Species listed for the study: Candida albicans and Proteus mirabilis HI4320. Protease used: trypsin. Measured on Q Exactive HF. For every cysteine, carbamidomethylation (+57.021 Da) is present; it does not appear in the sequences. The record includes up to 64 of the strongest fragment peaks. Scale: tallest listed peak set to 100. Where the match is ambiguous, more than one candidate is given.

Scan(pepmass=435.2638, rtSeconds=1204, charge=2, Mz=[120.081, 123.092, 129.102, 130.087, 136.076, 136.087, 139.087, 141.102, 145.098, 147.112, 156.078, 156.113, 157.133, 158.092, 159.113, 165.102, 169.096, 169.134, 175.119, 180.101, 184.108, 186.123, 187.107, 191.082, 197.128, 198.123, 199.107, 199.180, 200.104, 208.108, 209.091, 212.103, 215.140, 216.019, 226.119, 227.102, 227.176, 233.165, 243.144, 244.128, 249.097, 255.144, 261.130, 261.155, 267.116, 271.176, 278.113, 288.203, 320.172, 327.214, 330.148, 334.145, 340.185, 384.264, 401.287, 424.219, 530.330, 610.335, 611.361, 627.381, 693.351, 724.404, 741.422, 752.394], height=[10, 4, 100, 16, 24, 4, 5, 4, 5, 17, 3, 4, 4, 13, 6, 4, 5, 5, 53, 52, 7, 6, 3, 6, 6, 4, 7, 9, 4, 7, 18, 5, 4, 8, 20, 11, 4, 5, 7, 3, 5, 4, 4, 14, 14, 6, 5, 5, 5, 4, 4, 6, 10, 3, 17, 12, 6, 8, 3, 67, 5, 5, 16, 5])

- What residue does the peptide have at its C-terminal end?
  R, that is, arginine.

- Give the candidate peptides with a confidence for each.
  KNPELLR (prob. 99%)

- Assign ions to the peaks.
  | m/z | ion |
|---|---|
| 158.092 | y1-NH3 |
| 175.119 | y1 |
| 226.119 | b2-NH3 |
| 243.144 | b2 |
| 271.176 | y2-NH3 |
| 288.203 | y2 |
| 340.185 | PEL internal |
| 384.264 | y3-NH3 |
| 401.287 | y3 |
| 530.330 | y4 |
| 627.381 | y5 |
| 724.404 | y6-NH3 |
| 741.422 | y6 |

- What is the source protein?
  Toluene tolerance protein (PMI3658, B4EXK8, Proteus mirabilis), residues 49 to 55.

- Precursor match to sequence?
  The theoretical m/z is 435.2638, which gives an error of 0.0 ppm.

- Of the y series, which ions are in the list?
  y1, y2, y3, y4, y5 and y6.

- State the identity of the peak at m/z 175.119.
  m/z 175.119 is labelled y1, which refers to the last residue (R), charge 1+.